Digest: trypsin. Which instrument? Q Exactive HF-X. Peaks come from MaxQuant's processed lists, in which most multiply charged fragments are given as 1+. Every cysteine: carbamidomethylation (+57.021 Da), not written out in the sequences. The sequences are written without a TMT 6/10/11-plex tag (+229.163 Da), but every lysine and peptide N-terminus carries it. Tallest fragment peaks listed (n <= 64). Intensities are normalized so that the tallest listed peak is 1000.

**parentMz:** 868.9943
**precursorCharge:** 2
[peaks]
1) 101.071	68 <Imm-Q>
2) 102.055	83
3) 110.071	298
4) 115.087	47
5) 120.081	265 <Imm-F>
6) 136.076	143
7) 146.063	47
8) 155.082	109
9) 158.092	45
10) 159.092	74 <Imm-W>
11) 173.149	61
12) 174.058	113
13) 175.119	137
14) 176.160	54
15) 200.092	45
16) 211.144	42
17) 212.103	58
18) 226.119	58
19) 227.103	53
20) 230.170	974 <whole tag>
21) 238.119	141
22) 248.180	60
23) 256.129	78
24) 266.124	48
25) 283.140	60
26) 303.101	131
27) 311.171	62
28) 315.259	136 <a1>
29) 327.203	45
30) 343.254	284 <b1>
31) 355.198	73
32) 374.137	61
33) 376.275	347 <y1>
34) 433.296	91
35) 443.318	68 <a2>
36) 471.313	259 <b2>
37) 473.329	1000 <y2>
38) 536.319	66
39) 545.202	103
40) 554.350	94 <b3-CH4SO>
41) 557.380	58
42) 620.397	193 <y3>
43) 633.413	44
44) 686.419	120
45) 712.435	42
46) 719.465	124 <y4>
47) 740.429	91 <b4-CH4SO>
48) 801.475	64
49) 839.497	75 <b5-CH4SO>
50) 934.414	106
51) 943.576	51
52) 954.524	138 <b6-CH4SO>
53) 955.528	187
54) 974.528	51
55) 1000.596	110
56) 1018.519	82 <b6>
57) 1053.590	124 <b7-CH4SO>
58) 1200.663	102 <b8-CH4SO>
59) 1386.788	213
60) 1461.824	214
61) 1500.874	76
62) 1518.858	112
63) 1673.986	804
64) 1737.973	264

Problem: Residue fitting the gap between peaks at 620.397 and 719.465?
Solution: The step is 99.068; valine (V) has residue mass 99.068 and matches it.

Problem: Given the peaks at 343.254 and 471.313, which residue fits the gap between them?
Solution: The observed gap, 128.059, agrees with the residue mass of glutamine (Q), 128.059.

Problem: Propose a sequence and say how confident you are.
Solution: LQM(ox)WVDVFPK (98%)

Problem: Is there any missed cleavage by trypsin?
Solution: There are none.

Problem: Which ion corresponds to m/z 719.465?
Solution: Ion: y4. m/z: 719.465. Corresponds to the last 4 residues (VFPK), charge 1+.

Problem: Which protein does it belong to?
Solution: Myoferlin (MYOF, Q9NZM1), residues 1760 to 1769.